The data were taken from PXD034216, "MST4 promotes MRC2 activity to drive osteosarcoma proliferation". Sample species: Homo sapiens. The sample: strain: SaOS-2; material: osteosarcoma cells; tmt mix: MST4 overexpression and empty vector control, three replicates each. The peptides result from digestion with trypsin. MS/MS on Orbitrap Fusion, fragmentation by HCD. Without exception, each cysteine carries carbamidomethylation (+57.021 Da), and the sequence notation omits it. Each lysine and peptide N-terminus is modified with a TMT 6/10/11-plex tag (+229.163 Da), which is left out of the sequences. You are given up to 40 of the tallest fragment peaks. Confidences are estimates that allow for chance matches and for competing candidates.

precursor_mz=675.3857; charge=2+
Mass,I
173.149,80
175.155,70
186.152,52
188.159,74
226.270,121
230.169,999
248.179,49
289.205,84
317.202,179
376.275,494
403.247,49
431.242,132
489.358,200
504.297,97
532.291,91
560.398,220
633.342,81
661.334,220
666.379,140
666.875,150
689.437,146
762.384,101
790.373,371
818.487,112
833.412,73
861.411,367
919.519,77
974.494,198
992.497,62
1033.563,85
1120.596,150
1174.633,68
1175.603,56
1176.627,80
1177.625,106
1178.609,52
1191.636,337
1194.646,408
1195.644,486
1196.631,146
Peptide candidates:
* SNTEEALK | 0.99
Chemical formula: C52[13C]8H102N12[15N]2O20 | Precursor error: -2.6 ppm | Explained intensity: 66% | Cleavages seen: 7 of 7 | Source protein: A-kinase anchor protein 13 (AKAP13, Q12802) | Residues: 2409-2416 | Taxon: Homo sapiens | Order not shown by the fragments: none
Fragment ions: 230.169 = intact tag, 376.275 = y1+, 790.373 = b5+, 861.411 = b6+, 661.334 = b4+, 560.398 = y3+, 489.358 = y2+, 974.494 = b7+, 317.202 = b1+, 666.875 = prec-NH3++, 689.437 = y4+, 666.379 = prec-H2O++, 431.242 = b2+, 818.487 = y5+, 762.384 = a5+, 504.297 = a3+, 532.291 = b3+, 1033.563 = y7+, 289.205 = a1+, 633.342 = a4+, 919.519 = y6+, 833.412 = a6+, 403.247 = a2+